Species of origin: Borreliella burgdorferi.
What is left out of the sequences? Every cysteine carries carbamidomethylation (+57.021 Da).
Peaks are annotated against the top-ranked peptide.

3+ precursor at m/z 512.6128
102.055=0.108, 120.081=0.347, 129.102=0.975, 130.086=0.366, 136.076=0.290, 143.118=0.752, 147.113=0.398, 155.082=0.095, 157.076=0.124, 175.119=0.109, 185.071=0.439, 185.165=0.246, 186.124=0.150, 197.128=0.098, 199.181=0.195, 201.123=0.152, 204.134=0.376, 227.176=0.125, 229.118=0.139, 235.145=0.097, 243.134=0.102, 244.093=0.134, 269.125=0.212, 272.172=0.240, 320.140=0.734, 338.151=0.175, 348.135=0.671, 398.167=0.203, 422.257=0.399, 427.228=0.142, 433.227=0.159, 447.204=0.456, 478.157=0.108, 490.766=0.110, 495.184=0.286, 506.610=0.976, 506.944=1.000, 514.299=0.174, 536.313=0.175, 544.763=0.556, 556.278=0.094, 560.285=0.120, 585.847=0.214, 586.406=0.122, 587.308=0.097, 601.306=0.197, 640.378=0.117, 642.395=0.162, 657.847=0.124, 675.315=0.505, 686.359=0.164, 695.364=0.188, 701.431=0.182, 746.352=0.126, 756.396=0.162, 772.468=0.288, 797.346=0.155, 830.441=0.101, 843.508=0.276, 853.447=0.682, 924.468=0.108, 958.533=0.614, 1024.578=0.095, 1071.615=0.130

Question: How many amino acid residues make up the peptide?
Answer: The peptide is 13 residues long.

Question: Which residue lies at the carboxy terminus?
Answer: The residue is lysine (K).

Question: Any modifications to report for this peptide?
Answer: Yes, the peptide has oxidation on W1.

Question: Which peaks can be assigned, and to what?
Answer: y1-H2O = 129.102, y1-NH3 = 130.086, immonium Y = 136.076, y1 = 147.113, y2-H2O = 186.124, internal IL-CO = 199.181, internal ID-CO = 201.123, y2 = 204.134, internal IL = 227.176, internal ID = 229.118, a2 = 338.151, b2-H2O = 348.135, y8(2+) = 422.257, b3-H2O = 447.204, prec-H2O(3+) = 506.610, prec-H2O(3+) M+1 = 506.944, y10(2+) = 536.313, b9-H2O(2+) = 544.763, b4-H2O = 560.285, y11(2+) = 585.847, y5 = 586.406, b10-H2O(2+) = 601.306, b11-H2O(2+) = 657.847, b5-H2O = 675.315, b12-H2O(2+) = 686.359, b12(2+) = 695.364, y6 = 701.431, b6-H2O = 746.352, y7 = 772.468, y8 = 843.508, y9 = 958.533, y10 = 1071.615

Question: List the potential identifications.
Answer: W[+15.9949]YVIDAADRILGK - 0.99